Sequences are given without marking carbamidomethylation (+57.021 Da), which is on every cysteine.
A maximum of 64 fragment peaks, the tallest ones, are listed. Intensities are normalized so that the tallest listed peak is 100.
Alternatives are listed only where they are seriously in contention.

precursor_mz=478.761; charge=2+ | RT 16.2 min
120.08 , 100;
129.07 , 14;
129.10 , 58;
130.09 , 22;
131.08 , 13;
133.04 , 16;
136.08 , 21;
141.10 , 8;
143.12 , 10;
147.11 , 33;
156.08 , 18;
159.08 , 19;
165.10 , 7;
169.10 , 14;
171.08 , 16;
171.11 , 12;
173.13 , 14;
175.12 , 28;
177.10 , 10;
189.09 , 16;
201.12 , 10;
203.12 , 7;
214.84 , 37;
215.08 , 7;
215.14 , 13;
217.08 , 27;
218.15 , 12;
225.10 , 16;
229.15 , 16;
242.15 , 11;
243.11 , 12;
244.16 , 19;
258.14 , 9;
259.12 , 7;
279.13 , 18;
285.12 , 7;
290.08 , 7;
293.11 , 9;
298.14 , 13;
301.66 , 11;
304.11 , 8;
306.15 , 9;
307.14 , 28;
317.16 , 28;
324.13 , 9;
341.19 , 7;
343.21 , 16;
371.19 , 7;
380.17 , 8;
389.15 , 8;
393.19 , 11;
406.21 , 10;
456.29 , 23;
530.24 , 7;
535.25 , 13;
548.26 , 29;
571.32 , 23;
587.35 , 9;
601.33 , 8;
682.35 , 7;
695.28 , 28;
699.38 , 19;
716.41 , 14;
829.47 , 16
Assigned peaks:
a2	131.08
b2	159.08
y1	175.12
b3	258.14
y6-H2O 2+	341.19
y3	343.21
y4	456.29
y5	571.32
y6-NH3	682.35
y6	699.38
Likeliest peptide: SAVQDIPAR [0.99]
PTMs: none | Elemental formula: C40H69N13O14 | Monoisotopic mass: 955.5087 Da | Matched intensity: 15% | Protein: Ryanodine receptor 1 (Ryr1, E9PZQ0) | Location: 1009-1017 | Species: Mus musculus | Peptide ends: one end was not made by the enzyme | Order taken from the database: S1-A2, P7-A8

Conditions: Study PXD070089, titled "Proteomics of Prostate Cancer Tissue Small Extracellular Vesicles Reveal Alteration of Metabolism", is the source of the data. The sample analysed here came from Mus musculus. The sample: material: prostate tissue small extracellular vesicles; extract: ultracentrifugation with iodixanol density cushion. Digestion: trypsin. Acquisition details: instrument Q Exactive HF, fragmentation HCD.